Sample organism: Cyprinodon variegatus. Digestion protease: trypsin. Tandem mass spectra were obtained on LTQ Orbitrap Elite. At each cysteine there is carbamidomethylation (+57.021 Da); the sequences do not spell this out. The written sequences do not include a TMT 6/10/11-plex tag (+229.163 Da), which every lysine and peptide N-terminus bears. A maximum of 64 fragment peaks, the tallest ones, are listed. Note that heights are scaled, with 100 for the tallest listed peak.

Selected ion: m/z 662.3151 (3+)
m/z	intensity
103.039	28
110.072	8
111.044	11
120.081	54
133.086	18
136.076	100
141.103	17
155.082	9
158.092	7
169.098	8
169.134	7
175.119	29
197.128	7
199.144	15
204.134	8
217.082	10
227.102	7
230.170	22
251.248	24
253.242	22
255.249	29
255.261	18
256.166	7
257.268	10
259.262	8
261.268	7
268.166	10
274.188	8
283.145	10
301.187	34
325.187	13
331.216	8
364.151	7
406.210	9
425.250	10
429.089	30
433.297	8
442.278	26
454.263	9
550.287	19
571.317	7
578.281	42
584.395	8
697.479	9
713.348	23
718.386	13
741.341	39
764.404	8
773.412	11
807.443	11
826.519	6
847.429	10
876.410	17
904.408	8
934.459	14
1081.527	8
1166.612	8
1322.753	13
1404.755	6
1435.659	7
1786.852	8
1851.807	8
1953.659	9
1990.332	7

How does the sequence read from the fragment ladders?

Precursor (3+) at m/z 662.3151: neutral mass 1983.923 Da.

We read the y series from the C-terminus, starting from water plus a proton (19.018):
y1 175.119: +156.101 = R
y(n) 442.278: +267.159 = a stretch of undetermined residues
y(n) 571.317: +129.039 = E
y(n) 718.386: +147.069 = F
y(n) 847.429: +129.043 = E
y(n) 934.459: +87.030 = S
y(n) 1081.527: +147.068 = F
From: last y ion; to: whole peptide (MH+); difference: 903.40 = a stretch of undetermined residues

The b series goes from the N-terminus, and its starting value is a proton (1.007):
b1 331.216: +330.209 = T with the terminal +229.16
b3 578.281: +247.065 = possibly C(+57.02) + S
b4 741.341: +163.060 = Y
b5 904.408: +163.067 = Y

What the steps support is T<247.065>YYFSEFE<267.159>R; they leave the rest open.

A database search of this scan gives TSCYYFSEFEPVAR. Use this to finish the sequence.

SC[+57.0215] weighs 247.063, for the gap of 247.065.
PVA weighs 267.158, for the gap of 267.159.
Total: 1983.924 Da calculated, 1983.923 Da from the precursor.

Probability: 99%
Peak identities: 175.12 -> y1, 442.28 -> y4, 571.32 -> y5, 718.39 -> y6, 847.43 -> y7, 934.46 -> y8, 1081.53 -> y9, 331.22 -> b1, 578.28 -> b3, 741.34 -> b4, 904.41 -> b5, 158.09 -> y1-NH3, 425.25 -> y4-NH3, 550.29 -> a3, 713.35 -> a4, 876.41 -> a5, 268.17 -> int(PVA), 364.15 -> int(FSE), 120.08 -> immonium F, 136.08 -> immonium Y, 230.17 -> intact tag